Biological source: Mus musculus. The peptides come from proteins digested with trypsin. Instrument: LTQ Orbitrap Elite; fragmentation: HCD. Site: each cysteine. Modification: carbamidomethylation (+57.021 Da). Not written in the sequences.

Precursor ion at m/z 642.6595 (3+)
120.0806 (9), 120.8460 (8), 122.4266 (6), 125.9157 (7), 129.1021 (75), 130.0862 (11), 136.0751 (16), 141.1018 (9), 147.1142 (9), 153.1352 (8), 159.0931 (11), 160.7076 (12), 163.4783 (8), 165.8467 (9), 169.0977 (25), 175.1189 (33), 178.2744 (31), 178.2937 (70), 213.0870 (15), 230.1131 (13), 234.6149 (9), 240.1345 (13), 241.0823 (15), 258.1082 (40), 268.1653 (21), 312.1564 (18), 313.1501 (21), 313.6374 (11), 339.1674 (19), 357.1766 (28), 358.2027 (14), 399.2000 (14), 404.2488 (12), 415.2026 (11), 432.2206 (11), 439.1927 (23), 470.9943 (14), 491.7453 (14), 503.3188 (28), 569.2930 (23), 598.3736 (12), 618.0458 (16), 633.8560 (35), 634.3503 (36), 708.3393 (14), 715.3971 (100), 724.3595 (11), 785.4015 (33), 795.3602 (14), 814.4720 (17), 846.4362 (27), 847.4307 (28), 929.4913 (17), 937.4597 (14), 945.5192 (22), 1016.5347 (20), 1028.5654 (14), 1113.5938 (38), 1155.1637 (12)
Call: QEVPSQGSPAVMPDVKEK
Conf.: 99%
Chemical formula: C82H136N22O29S; Calculated mass: 1924.9564 Da; Matched intensity: 50%; Bonds covered: 10 of 17; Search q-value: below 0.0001; Source protein: Tudor domain-containing protein 7 (Tdrd7, Q8K1H1); Residues: 315-332; Taxon: Mus musculus; Observed mass: 1924.957 Da; Stretches of unproven order: Q1-E2, P4-S8, P13-D14, K16-E17
Peaks accounted for:
129.10 → y_1-H2O
130.09 → y_1-NH3
147.11 → y_1
230.11 → a_2
241.08 → b_2-NH3
258.11 → b_2
268.17 → int PAV
312.16 → int PDV
313.15 → int PSQ
339.17 → b_3-H2O
357.18 → b_3
358.20 → y_6++
404.25 → y_3
503.32 → y_4
569.29 → int PDVKE
708.34 → b_7-H2O
715.40 → y_6
785.40 → y_15++
795.36 → b_8-H2O
846.44 → y_7
945.52 → y_8
1016.53 → y_9
1113.59 → y_10